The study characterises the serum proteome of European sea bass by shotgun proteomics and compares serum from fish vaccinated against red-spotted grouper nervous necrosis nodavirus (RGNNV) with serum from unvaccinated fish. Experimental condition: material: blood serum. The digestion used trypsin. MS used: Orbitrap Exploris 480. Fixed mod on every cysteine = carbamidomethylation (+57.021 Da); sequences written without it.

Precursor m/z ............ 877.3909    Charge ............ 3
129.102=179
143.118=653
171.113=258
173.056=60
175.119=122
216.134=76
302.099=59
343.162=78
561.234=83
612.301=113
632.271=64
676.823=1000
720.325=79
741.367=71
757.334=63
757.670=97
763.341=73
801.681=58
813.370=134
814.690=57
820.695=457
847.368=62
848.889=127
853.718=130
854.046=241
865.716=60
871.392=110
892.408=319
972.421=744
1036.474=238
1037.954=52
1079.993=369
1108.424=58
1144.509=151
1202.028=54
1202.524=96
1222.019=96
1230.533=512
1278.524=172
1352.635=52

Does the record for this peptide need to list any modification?
No modification to report.

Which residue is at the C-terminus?
The residue is arginine (R).

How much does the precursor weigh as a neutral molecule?
2629.151 Da [(m/z − 1.00728) × 3].

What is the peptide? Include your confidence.
1. AVGDESKCSASADERYYGYAGAFR - confident, 99%

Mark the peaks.
143.118 → a(2)
171.113 → b(2)
173.056 → internal GD
175.119 → y(1)
216.134 → internal SK
302.099 → internal GDE
343.162 → b(4)
612.301 → y(10)^2
676.823 → y(11)^2
741.367 → y(7)
801.681 → y(21)^3
813.370 → y(14)^2
847.368 → b(8)
848.889 → y(15)^2
853.718 → y(23)^3
854.046 → y(23)^3 iso1
871.392 → precursor-H2O^3
892.408 → y(16)^2
972.421 → y(17)^2
1036.474 → y(18)^2
1079.993 → y(19)^2
1144.509 → y(20)^2
1202.028 → y(21)^2
1202.524 → y(21)^2 iso1
1222.019 → y(22)-NH3^2
1230.533 → y(22)^2
1278.524 → b(13)
1352.635 → y(11)